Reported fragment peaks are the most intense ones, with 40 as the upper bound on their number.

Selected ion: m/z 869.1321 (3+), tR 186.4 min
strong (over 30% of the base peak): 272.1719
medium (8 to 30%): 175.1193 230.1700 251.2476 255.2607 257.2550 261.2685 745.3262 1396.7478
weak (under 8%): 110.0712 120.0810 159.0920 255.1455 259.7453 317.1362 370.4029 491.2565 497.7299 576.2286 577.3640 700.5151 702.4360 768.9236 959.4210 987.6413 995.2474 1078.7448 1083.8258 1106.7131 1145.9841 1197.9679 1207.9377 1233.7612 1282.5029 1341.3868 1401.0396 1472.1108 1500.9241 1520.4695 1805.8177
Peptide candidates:
  (tmt)-K(tmt)LTWFVNEGIVDGWDDPR, 90%
PTMs: a TMT 6/10/11-plex tag on the N-terminus and a TMT 6/10/11-plex tag on K1
Monoisotopic mass: 2604.3742 Da
Backbone bonds with an ion: 6 of 17
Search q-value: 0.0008
Observed mass: 2604.374 Da
Fragment annotation:
m/z 175.1193: y1 +R
m/z 272.1719: y2 +P
m/z 745.3262: y6
m/z 959.4210: y8 +VD
m/z 700.5151: b2 +(tmt)-K(tmt)L
m/z 987.6413: b4 +TW
m/z 255.1455: y2-NH3
m/z 120.0810: imm F
m/z 159.0920: imm W
m/z 230.1700: intact tag

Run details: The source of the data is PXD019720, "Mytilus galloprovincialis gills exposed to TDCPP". The sample comes from Mytilus galloprovincialis. Protease used: trypsin. The measurements were made on LTQ Orbitrap Elite.